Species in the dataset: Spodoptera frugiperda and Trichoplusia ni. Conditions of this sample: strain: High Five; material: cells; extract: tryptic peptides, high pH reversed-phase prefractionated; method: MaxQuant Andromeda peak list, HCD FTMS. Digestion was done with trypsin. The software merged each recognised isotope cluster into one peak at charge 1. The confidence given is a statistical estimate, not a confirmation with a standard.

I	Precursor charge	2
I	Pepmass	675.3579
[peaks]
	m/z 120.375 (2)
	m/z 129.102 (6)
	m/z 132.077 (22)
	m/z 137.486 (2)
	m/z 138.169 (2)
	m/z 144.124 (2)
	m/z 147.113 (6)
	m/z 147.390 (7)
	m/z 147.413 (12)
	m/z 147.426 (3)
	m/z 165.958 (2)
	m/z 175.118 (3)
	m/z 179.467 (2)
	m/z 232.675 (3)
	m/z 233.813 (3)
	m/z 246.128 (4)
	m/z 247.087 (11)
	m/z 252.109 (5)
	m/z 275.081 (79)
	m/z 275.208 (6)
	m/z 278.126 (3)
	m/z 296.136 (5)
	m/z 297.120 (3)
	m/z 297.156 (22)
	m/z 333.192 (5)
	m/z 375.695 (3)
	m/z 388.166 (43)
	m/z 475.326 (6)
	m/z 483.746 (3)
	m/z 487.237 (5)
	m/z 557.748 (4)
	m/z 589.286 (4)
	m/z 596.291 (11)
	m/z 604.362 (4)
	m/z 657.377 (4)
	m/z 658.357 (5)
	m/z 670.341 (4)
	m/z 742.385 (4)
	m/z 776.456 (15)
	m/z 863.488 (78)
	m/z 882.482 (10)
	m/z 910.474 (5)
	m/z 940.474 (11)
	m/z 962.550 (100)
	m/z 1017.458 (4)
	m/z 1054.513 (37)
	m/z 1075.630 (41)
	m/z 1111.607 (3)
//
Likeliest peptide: NC[+57.0215]IVSTAETVKK
Conf.: 0.99
Modifications: carbamidomethylation on C2
Molecular formula: C56H100N16O20S
Mass error: -0.6 ppm
Matched intensity: 64%
Bond coverage: 8 of 11
From protein: Protein MIX23 (LOC113500741, A0A7E5W9W2)
Protein positions: 66-77
Species: Trichoplusia ni
Observed mass: 1348.701 Da
Ion assignments: y9 = 962.550, b2 = 275.081, y8 = 863.488, b3 = 388.166, y10 = 1075.630, y7 = 776.456, a2 = 247.087, y4 = 475.326, y2 = 275.208, y1-H2O = 129.102, y1 = 147.113, b4 = 487.237, y5 = 604.362